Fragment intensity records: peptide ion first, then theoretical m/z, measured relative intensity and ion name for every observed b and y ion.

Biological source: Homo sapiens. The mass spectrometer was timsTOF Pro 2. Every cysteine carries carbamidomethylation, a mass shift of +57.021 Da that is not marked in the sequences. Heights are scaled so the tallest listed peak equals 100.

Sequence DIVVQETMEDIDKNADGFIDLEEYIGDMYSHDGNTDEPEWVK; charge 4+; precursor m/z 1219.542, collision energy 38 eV
1010.962 / 100 (b18²⁺)
1428.121 / 68 (y24²⁺)
851.404 / 56 (b15²⁺)
937.428 / 53 (b17²⁺)
1371.579 / 44 (y23²⁺)
1128.481 / 39 (y19²⁺)
555.314 / 19 (b5)
713.815 / 19 (y12²⁺)

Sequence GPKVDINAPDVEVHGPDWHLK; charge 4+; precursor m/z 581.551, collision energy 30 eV
610.356 / 100 (b6)
1007.516 / 67 (b10)
583.335 / 59 (y4)
544.785 / 54 (y9²⁺)
1431.702 / 54 (y12)
724.399 / 44 (b7)
716.354 / 42 (y12²⁺)
764.881 / 41 (y13²⁺)
397.256 / 39 (y3)
852.436 / 38 (y7)
658.841 / 30 (y11²⁺)
260.197 / 29 (y2)
382.245 / 28 (b4)
609.307 / 24 (y10²⁺)
1217.606 / 23 (y10)
497.272 / 21 (b5)
795.415 / 20 (y6)
795.436 / 18 (b8)
283.176 / 16 (b3)
764.891 / 10 (b15²⁺)
553.796 / 8 (b11²⁺)
989.495 / 8 (y8)

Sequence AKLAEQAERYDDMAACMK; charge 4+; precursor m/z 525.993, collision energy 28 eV
630.762 / 100 (y10²⁺)
580.258 / 96 (y5)
826.326 / 84 (y7)
695.833 / 82 (b12²⁺)
638.320 / 65 (b11²⁺)
278.153 / 58 (y2)
730.802 / 55 (y12²⁺)
438.184 / 34 (y3)
509.221 / 31 (y4)
711.299 / 15 (y6)

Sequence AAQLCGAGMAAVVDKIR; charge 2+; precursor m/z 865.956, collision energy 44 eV
800.499 / 100 (y7)
672.313 / 93 (b7)
531.325 / 92 (y4)
1130.635 / 68 (y11)
1347.687 / 58 (y13)
1187.656 / 51 (y12)
384.224 / 47 (b4)
729.335 / 42 (b8)
630.393 / 39 (y5)
871.536 / 39 (y8)
271.140 / 38 (b3)
1556.792 / 36 (b16)
1002.576 / 34 (y9)
1460.771 / 28 (y14)
544.255 / 16 (b5)
860.375 / 16 (b9)
416.298 / 15 (y3)
729.462 / 15 (y6)
1059.598 / 15 (y10)
1443.708 / 15 (b15)

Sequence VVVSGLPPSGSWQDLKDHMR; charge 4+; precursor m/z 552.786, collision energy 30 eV
778.867 / 100 (y13²⁺)
827.394 / 85 (y14²⁺)
686.825 / 75 (y11²⁺)
443.218 / 66 (y3)
555.350 / 63 (b6)
306.159 / 59 (y2)
558.245 / 37 (y4)
686.340 / 36 (y5)
799.424 / 17 (y6)

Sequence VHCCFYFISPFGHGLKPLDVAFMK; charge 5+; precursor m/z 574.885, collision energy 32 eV
397.165 / 100 (b3)
704.264 / 72 (b5)
425.222 / 67 (y3)
557.196 / 50 (b4)
595.327 / 49 (y5)
867.328 / 43 (b6)
780.424 / 34 (y14²⁺)
710.354 / 33 (y6)
1048.586 / 33 (y9)
1014.396 / 26 (b7)
872.466 / 21 (y16²⁺)
496.259 / 19 (y4)
920.491 / 9 (y8)
460.749 / 8 (y8²⁺)